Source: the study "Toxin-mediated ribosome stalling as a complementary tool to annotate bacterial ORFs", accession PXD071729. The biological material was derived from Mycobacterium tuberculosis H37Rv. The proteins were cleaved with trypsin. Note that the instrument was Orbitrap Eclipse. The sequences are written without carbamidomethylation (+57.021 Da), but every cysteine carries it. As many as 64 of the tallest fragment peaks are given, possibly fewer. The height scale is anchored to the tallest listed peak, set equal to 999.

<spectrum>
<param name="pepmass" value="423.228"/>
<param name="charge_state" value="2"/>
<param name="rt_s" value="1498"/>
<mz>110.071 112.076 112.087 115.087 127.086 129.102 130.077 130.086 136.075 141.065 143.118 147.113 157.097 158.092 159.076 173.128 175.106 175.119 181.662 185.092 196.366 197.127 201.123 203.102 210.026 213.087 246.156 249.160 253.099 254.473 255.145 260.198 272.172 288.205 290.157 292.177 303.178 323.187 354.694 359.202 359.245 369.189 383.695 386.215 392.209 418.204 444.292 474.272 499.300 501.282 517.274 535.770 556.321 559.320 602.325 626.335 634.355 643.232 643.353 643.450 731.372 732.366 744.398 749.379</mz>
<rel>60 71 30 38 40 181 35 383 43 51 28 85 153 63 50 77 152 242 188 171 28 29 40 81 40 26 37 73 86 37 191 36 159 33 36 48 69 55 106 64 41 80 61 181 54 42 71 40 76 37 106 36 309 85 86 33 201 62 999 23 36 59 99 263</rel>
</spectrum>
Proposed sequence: LSQVDGAR, 90%
PTMs: none | Molecular formula: C34H60N12O13 | Calculated monoisotopic mass: 844.4403 Da | From protein: F420H(2)-dependent biliverdin reductase (Rv2074, P9WLL7) | Location: 73-80 | Organism: Mycobacterium tuberculosis | Order not shown by the fragments: none
Ions assigned: 175.119 -> y1+, 246.156 -> y2+, 303.178 -> y3+, 418.204 -> y4+, 517.274 -> y5+, 732.366 -> y7+, 201.123 -> b2+, 158.092 -> y1-NH3+, 173.128 -> a2+, 112.087 -> immonium R-NH3